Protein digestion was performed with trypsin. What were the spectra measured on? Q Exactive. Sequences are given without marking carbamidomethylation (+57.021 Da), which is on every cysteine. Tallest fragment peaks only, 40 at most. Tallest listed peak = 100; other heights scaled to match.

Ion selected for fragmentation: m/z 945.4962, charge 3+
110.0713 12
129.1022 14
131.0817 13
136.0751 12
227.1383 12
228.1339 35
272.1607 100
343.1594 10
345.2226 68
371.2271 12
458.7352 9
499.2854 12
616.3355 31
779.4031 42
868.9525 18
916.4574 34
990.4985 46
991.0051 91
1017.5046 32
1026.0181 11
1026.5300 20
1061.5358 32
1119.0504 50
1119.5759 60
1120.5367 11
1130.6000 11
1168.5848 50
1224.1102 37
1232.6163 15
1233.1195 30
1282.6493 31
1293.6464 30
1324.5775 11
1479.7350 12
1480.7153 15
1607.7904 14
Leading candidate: SAIVQVDAAPFKQWYLTHYGVDIGR
Confidence: 99%
Modified residues: none; Chemical formula: C132H196N34O36; Theoretical neutral mass: 2833.4551 Da; Share of listed intensity explained: 82%; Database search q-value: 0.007
Explained peaks:
110.0713 12 imm H
129.1022 14 ?
131.0817 13 a2
136.0751 12 imm Y
227.1383 12 ?
228.1339 35 int. VQ
272.1607 100 b3
343.1594 10 int. QVD
345.2226 68 y3
371.2271 12 b4
458.7352 9 y8++
499.2854 12 b5
616.3355 31 y6
779.4031 42 y7
868.9525 18 ?
916.4574 34 y8
990.4985 46 y16++
991.0051 91 y16++ isotope
1017.5046 32 y9
1026.0181 11 y17++
1026.5300 20 ?
1061.5358 32 y18++
1119.0504 50 y19++
1119.5759 60 ?
1120.5367 11 ?
1130.6000 11 y10
1168.5848 50 y20++
1224.1102 37 y21-NH3++
1232.6163 15 y21++
1233.1195 30 y21++ isotope
1282.6493 31 ?
1293.6464 30 y11
1324.5775 11 ?
1479.7350 12 y12
1480.7153 15 ?
1607.7904 14 y13